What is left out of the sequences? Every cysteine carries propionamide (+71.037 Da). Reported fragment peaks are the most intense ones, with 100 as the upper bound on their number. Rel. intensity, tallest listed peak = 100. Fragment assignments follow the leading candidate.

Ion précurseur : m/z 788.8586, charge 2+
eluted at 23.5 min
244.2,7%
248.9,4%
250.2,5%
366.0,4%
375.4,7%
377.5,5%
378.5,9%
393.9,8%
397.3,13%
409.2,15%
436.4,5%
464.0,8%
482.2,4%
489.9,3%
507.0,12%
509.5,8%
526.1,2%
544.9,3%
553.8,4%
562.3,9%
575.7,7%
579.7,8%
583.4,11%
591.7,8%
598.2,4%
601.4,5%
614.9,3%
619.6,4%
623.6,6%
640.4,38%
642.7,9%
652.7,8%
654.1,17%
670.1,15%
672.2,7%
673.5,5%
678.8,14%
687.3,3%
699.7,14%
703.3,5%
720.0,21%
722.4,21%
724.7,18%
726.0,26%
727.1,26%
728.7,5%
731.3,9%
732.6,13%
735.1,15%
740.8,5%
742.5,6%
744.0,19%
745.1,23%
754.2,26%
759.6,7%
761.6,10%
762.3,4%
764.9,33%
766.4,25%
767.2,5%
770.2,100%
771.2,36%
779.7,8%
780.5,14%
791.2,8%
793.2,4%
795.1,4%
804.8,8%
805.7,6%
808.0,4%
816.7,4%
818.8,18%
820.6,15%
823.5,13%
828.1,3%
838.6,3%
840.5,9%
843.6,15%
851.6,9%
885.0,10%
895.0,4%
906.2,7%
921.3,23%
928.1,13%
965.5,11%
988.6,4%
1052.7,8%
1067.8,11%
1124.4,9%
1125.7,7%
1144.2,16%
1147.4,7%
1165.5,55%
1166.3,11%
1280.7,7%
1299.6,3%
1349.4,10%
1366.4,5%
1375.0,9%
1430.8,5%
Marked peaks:
  507.0 y4
  722.4 y6
  823.5 y7
  1165.5 y10
  583.4 y10^2
  640.4 y11^2
  1366.4 y12
  732.6 y13^2
  509.5 b5
  754.2 b7
  1430.8 b13
  244.2 y2-H2O
  1147.4 y10-H2O
  1124.4 b11-NH3
  1166.3 y10 M+1
Rank 1: LPSNPCATTNACDK, probability 99%
Calculated monoisotopic mass: 1575.7021 Da; Explained intensity: 21%; Backbone bonds with an ion: 9 of 13; Observed mass: 1575.703 Da; Order not shown by the fragments: C6-A7, T9-N10, A11-D13

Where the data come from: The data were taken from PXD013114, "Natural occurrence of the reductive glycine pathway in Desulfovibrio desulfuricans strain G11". In terms of species, the sample is from Desulfovibrio falkowii. Sample conditions: strain: G11 (DSM 7057); material: cells; medium: heterotrophic (acetate/H2/CO2/sulphate); time: late exponential phase. Digest: trypsin. Fragmentation by CID; spectra measured on LTQ Orbitrap. Low-resolution MS/MS; allow 0.5 m/z on fragment masses.